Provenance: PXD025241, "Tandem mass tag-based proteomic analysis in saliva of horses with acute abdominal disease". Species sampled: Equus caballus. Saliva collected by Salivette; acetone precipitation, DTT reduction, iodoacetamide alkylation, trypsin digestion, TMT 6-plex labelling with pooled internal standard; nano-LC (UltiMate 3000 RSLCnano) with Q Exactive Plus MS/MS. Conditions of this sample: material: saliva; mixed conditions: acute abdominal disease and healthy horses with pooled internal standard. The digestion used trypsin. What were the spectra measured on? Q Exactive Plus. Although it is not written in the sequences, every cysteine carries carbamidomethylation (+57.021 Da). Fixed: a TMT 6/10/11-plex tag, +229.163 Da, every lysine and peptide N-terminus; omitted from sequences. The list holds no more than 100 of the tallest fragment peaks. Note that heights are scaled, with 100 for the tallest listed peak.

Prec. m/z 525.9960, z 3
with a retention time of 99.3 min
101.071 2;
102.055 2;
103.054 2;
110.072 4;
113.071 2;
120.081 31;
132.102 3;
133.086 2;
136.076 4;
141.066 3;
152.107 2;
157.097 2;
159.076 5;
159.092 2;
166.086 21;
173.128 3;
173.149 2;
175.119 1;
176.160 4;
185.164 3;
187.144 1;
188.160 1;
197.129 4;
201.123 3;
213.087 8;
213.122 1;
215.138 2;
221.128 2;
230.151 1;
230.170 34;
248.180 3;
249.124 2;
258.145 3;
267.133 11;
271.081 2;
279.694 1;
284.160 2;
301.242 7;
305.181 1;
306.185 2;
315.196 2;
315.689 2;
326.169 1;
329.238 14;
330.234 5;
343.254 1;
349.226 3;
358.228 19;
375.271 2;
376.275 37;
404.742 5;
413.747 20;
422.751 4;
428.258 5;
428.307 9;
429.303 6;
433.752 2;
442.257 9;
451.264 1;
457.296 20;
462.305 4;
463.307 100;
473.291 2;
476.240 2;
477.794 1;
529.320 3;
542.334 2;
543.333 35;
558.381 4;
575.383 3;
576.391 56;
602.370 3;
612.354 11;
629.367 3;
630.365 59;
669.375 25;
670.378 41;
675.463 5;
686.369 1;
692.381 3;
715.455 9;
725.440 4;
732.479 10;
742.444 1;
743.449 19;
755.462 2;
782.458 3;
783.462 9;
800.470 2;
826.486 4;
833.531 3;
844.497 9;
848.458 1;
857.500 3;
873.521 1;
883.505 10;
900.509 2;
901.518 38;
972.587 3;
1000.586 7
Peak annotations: {"141.066": "int. TG-H2O", "157.097": "int. GV", "159.076": "int. TG", "173.128": "int. SL-CO", "187.144": "int. LT-CO", "197.129": "int. LT-H2O", "201.123": "int. SL", "215.138": "int. LT", "230.170": "cleaved tag", "258.145": "int. TGV", "279.694": "y3-H2O++", "301.242": "a1", "329.238": "b1", "358.228": "y5-NH3++", "376.275": "y1", "428.307": "b2", "463.307": "y2", "543.333": "b3", "558.381": "y3-H2O", "576.391": "y3", "602.370": "a4", "612.354": "b4-H2O", "630.365": "b4", "675.463": "y4", "715.455": "y5-NH3", "725.440": "b5-H2O", "732.479": "y5", "743.449": "b5", "826.486": "b6-H2O", "833.531": "y6", "844.497": "b6", "873.521": "a7", "883.505": "b7-H2O", "901.518": "b7", "972.587": "a8", "1000.586": "b8"}
Candidates, best first:
1) VVDSLTGVLSK (prob. 99%)
PTMs: only the fixed ones
Elemental formula: C65[13C]8H128N14[15N]2O21
Calculated monoisotopic mass: 1574.9649 Da
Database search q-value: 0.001
Precursor neutral mass: 1574.966 Da